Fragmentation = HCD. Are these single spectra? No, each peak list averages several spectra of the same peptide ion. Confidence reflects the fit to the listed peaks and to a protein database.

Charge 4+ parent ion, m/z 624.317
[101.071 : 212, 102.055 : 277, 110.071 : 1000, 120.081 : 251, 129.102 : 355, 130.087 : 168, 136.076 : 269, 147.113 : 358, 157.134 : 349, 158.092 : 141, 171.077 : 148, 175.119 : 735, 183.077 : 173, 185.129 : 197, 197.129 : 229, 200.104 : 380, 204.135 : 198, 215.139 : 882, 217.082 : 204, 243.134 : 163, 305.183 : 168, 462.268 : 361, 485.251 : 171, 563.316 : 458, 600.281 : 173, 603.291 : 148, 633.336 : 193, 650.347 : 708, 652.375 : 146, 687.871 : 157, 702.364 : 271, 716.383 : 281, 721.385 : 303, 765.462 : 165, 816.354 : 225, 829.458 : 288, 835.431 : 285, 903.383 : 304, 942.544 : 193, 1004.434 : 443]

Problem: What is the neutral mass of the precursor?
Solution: 2493.239 Da = 4 × (m/z − 1.00728).

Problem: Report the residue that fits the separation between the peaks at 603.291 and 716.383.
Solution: Difference 113.092, in line with leucine or isoleucine (L/I) (residue mass 113.084).

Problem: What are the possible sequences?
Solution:
  AM[+15.9949]DRILILHADHEQNASTSTVR (prob. 99%)

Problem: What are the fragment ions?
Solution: Q immonium 101.07 | E immonium 102.06 | H immonium 110.07 | y1-NH3 158.09 | y1 175.12 | y4 462.27 | y5 563.32 | b5 603.29 | b11²⁺ 633.34 | y6 650.35 | b6-CH4SO 652.38 | b6 716.38 | y7 721.39 | b7-CH4SO 765.46 | b7 829.46 | y8 835.43 | b8 942.54